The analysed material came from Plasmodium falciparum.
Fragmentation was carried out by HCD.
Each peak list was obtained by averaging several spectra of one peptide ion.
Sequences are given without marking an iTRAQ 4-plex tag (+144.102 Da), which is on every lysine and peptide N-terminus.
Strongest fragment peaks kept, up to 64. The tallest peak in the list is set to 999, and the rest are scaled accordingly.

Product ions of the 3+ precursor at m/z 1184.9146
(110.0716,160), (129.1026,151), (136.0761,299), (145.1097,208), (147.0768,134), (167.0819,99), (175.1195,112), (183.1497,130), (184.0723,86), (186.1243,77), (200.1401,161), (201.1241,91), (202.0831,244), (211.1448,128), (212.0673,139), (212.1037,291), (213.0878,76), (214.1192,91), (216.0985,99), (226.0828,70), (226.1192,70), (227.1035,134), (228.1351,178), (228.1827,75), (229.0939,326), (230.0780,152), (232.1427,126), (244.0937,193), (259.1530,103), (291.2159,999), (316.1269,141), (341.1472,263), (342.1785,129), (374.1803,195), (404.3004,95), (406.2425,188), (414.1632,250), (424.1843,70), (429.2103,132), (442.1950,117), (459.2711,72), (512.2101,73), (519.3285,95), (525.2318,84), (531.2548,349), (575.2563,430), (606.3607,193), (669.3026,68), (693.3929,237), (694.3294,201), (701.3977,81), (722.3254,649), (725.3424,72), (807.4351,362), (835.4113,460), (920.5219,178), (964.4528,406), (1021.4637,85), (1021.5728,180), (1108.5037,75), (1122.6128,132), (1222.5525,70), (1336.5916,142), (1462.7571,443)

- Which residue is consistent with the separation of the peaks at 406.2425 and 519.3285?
  With a residue mass of 113.0841, leucine or isoleucine (L/I) matches the gap of 113.0860.

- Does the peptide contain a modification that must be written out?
  Nope.

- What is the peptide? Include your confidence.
  NDSNFLEGSNNINVSNNIPNETTLNSSLDK
Est. probability: 99%

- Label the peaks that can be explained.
    291.2159 y1
  406.2425 y2
  519.3285 y3
  606.3607 y4
  693.3929 y5
  807.4351 y6
  920.5219 y7
  1021.5728 y8
  1122.6128 y9
  1462.7571 y12
  259.1530 b1
  374.1803 b2
  575.2563 b4
  722.3254 b5
  835.4113 b6
  964.4528 b7
  1108.5037 b9
  1222.5525 b10
  1336.5916 b11
  694.3294 a5
  183.1497 IP-CO internal
  184.0723 SN-H2O internal
  186.1243 NV-CO internal
  200.1401 NI-CO internal
  201.1241 SL internal
  202.0831 SN internal
  211.1448 IP internal
  212.1037 PN internal
  214.1192 NV internal
  216.0985 NE-CO internal
  226.0828 NE-H2O internal
  228.1351 NI internal
  229.0939 NN internal
  244.0937 NE internal
  316.1269 SNN internal
  341.1472 PNE internal
  342.1785 NNI internal
  429.2103 SNNI internal
  442.1950 PNET internal
  145.1097 tag ion

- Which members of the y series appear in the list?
  y1, y2, y3, y4, y5, y6, y7, y8, y9 and y12.